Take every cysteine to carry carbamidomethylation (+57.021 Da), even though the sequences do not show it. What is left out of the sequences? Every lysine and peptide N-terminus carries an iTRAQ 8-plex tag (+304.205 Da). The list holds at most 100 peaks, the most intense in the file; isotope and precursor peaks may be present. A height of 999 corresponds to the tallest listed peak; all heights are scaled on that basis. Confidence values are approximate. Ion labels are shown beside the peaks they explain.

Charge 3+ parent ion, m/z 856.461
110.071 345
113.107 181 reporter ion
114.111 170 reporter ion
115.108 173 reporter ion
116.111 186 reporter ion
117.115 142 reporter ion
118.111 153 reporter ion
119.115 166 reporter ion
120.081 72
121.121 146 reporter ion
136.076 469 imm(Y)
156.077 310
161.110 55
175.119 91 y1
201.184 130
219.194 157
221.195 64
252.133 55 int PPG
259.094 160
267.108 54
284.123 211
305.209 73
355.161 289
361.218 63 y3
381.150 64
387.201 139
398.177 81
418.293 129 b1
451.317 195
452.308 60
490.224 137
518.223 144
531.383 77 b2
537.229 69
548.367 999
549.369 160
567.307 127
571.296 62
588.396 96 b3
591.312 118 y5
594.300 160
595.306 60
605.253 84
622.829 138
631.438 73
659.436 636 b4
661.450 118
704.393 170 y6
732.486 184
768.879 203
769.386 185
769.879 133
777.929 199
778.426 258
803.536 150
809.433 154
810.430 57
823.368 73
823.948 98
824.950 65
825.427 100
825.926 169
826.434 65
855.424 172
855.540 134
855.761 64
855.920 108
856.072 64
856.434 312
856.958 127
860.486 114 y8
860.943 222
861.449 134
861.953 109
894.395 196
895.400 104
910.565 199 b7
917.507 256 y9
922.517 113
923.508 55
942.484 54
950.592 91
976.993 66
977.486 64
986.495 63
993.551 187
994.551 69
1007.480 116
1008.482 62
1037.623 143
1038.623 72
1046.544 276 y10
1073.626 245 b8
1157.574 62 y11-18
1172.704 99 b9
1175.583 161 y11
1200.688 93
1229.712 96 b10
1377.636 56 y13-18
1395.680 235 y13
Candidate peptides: {"LIGAPPGYVGYEEGGVLTESVR": "99%"}
PTMs: only the fixed ones; Molecular formula: C109[13C]7H183N28[15N]O36; Explained intensity: 34%; Cleavages seen: 16 of 21; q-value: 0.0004; Observed mass: 2566.361 Da; Order not fixed by the main ion series: P5-G7, G15-V16, T18-E19, S20-V21

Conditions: organism=Phaeodactylum tricornutum. Conditions of this sample: material: cells. The peptides result from digestion with trypsin. Data acquired on LTQ Orbitrap Velos.